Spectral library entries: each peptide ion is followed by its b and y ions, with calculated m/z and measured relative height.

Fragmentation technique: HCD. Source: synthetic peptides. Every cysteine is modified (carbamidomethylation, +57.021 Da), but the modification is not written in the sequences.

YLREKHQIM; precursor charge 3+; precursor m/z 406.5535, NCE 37
(150.058 1.00) <y1>;(277.155 0.12) <b2>;(414.230 0.24) <b6++>;(433.256 0.26) <b3>;(478.259 0.20) <b7++>;
(562.298 0.31) <b4>;(690.393 0.59) <b5>;(827.452 0.15) <b6>

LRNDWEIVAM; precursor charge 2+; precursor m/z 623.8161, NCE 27
(150.058 0.46) <y1>;(221.095 0.65) <y2>;(320.164 0.09) <y3>;(343.174 0.01) <b5++>;(384.235 0.01) <b3>;
(407.696 0.14) <b6++>;(433.248 0.01) <y4>;(464.238 0.33) <b7++>;(499.262 0.06) <b4>;(513.772 0.18) <b8++>;
(549.291 0.06) <b9++>;(685.342 0.06) <b5>;(814.384 0.60) <b6>;(927.468 1.00) <b7>;(1026.537 0.81) <b8>;
(1097.574 0.23) <b9>

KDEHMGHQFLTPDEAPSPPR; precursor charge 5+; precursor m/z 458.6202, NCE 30
(175.119 0.19) <y1>;(185.116 0.07) <y3++>;(272.172 0.09) <y2>;(277.158 0.55) <y5++>;(369.224 0.62) <y3>;
(418.179 0.02) <b7++>;(442.208 0.07) <b11+++>;(456.257 0.50) <y4>;(482.209 0.20) <b8++>;(510.231 0.03) <b4>;
(553.309 1.00) <y5>;(555.743 0.35) <b9++>;(612.285 0.44) <b10++>;(641.271 0.04) <b5>;(662.809 0.44) <b11++>;
(768.849 0.18) <b13++>;(833.370 0.04) <b14++>;(835.352 0.04) <b7>;(963.410 0.03) <b8>;(1223.563 0.03) <b10>

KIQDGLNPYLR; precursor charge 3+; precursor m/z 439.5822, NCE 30
(175.119 0.22) <y1>;(242.186 0.01) <b2>;(243.140 0.01) <b4++>;(271.650 0.01) <b5++>;(274.663 0.42) <y4++>;
(288.203 0.17) <y2>;(331.685 0.03) <y5++>;(370.245 0.06) <b3>;(451.266 0.29) <y3>;(485.272 0.08) <b4>;
(542.293 0.28) <b5>;(548.319 1.00) <y4>;(594.822 0.05) <y10++>;(655.377 0.23) <b6>;(662.362 0.14) <y5>;
(769.420 0.07) <b7>

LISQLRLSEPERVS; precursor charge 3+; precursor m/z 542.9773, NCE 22
(106.050 0.01) <y1>;(205.118 0.01) <y2>;(227.175 0.24) <b2>;(294.161 0.06) <y5++>;(314.207 0.01) <b3>;
(356.229 0.01) <b6++>;(358.682 0.01) <y6++>;(361.219 0.01) <y3>;(402.198 0.01) <y7++>;(412.771 0.01) <b7++>;
(442.266 0.01) <b4>;(456.287 0.01) <b8++>;(458.740 0.01) <y8++>;(490.262 0.01) <y4>;(520.809 0.03) <b9++>;
(536.791 0.03) <y9++>;(555.350 0.01) <b5>;(569.335 0.01) <b10++>;(587.315 0.07) <y5>;(593.333 0.04) <y10++>;
(657.362 0.04) <y11++>;(700.878 1.00) <y12++>;(711.451 0.01) <b6>;(716.357 0.01) <y6>;(757.420 0.06) <y13++>;
(761.441 0.01) <b13++>;(803.389 0.01) <y7>;(824.535 0.01) <b7>;(911.567 0.01) <b8>;(916.473 0.01) <y8>;
(1040.610 0.01) <b9>

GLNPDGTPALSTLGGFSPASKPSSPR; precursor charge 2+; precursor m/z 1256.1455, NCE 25
(171.113 0.01) <b2>;(175.119 0.05) <y1>;(272.172 0.12) <y2>;(285.156 0.04) <b3>;(359.204 0.06) <y3>;
(543.289 0.68) <y5>;(655.305 0.32) <b7>;(671.383 0.08) <y6>;(758.416 0.06) <y7>;(823.394 0.06) <b9>;
(926.505 0.24) <y9>;(928.997 0.52) <y19++>;(936.479 0.09) <b10>;(979.521 0.06) <y20++>;(1008.031 1.00) <y21++>;
(1013.537 0.20) <y10>;(1023.511 0.05) <b11>;(1114.071 0.60) <y23++>;(1124.558 0.03) <b12>;(1160.606 0.04) <y11>;
(1171.093 0.18) <y24++>;(1217.627 0.12) <y12>;(1237.642 0.09) <b13>;(1274.649 0.30) <y13>;(1294.664 0.03) <b14>;
(1387.733 0.08) <y14>;(1488.781 0.08) <y15>;(1498.754 0.05) <b16>;(1575.812 0.21) <y16>;(1585.786 0.06) <b17>;
(1688.897 0.05) <y17>;(1753.875 0.03) <b19>;(1759.934 0.02) <y18>;(1856.986 0.29) <y19>;(1969.003 0.09) <b21>

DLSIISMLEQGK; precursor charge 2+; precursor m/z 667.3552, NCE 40
(147.113 0.84) <y1>;(204.134 0.21) <y2>;(229.118 1.00) <b2>;(316.150 0.14) <b3>;(332.193 0.31) <y3>;
(461.235 0.30) <y4>;(574.320 0.14) <y5>;(792.392 0.25) <y7>;(905.476 0.18) <y8>

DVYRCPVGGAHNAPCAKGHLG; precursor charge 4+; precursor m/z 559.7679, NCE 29
(189.123 0.20) <y2>;(215.103 0.22) <b2>;(291.672 0.02) <y6++>;(326.182 0.04) <y3>;(347.652 0.21) <b5++>;
(383.204 0.07) <y4>;(387.858 0.13) <y11+++>;(396.179 0.13) <b6++>;(420.213 0.15) <y8++>;(430.544 0.05) <y13+++>;
(445.713 0.04) <b7++>;(449.551 0.15) <y14+++>;(455.732 0.04) <y9++>;(511.299 0.05) <y5>;(512.753 0.07) <y10++>;
(514.925 0.07) <y16+++>;(534.267 0.10) <b4>;(581.283 0.18) <y11++>;(582.336 0.03) <y6>;(606.783 0.05) <b11++>;
(616.801 0.03) <y12++>;(620.302 0.08) <y18+++>;(645.312 0.14) <y13++>;(663.804 0.09) <b12++>;(673.823 1.00) <y14++>;
(674.656 0.82) <y19+++>;(683.316 0.55) <b19+++>;(694.298 0.46) <b5>;(699.323 0.21) <b13++>;(723.357 0.10) <y15++>;
(742.366 0.04) <y7>;(771.883 0.07) <y16++>;(839.419 0.19) <y8>;(890.419 0.06) <b7>;(910.456 0.05) <y9>;
(947.440 0.05) <b8>;(1024.499 0.05) <y10>;(1075.499 0.05) <b10>

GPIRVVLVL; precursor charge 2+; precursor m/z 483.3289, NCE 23
(132.102 0.38) <y1>;(155.081 0.01) <b2>;(231.170 0.30) <y2>;(268.166 0.01) <b3>;(311.705 0.04) <b6++>;
(344.254 0.04) <y3>;(368.247 0.38) <b7++>;(417.782 0.37) <b8++>;(424.267 0.03) <b4>;(443.323 0.01) <y4>;
(523.335 0.05) <b5>;(622.404 0.25) <b6>;(698.492 0.01) <y6>;(735.488 1.00) <b7>;(811.576 0.01) <y7>;
(834.556 0.72) <b8>

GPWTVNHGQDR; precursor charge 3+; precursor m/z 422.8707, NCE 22
(155.081 0.19) <b2>;(175.119 0.06) <y1>;(341.161 0.06) <b3>;(363.668 0.06) <y6++>;(418.204 0.02) <y3>;
(442.208 0.03) <b4>;(463.726 0.59) <y8++>;(475.226 0.06) <y4>;(556.765 1.00) <y9++>;(726.328 0.03) <y6>

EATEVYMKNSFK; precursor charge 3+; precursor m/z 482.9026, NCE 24
(147.113 0.06) <y1>;(201.087 0.04) <b2>;(294.181 0.01) <y2>;(312.179 0.06) <y5++>;(377.699 0.11) <y6++>;
(381.213 0.02) <y3>;(459.231 0.74) <y7++>;(495.256 0.12) <y4>;(508.765 1.00) <y8++>;(573.287 0.74) <y9++>;
(623.351 0.12) <y5>;(623.810 0.99) <y10++>;(659.329 0.12) <y11++>;(754.392 0.12) <y6>;(917.455 0.13) <y7>;
(1016.523 0.06) <y8>

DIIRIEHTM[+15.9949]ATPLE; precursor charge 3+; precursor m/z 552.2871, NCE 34
(148.060 1.00) <y1>;(229.118 0.07) <b2>;(261.145 0.04) <y2>;(342.202 0.01) <b3>;(358.197 0.05) <y3>;
(439.248 0.07) <b7++>;(489.772 0.16) <b8++>;(498.303 0.03) <b4>;(563.290 0.43) <b9++>;(598.808 0.55) <b10++>;
(611.388 0.02) <b5>;(649.332 0.52) <b11++>;(697.858 0.09) <b12++>;(740.430 0.08) <b6>;(754.401 0.02) <b13++>;
(877.489 0.10) <b7>;(978.537 0.03) <b8>;(1125.572 0.01) <b9>;(1297.657 0.02) <b11>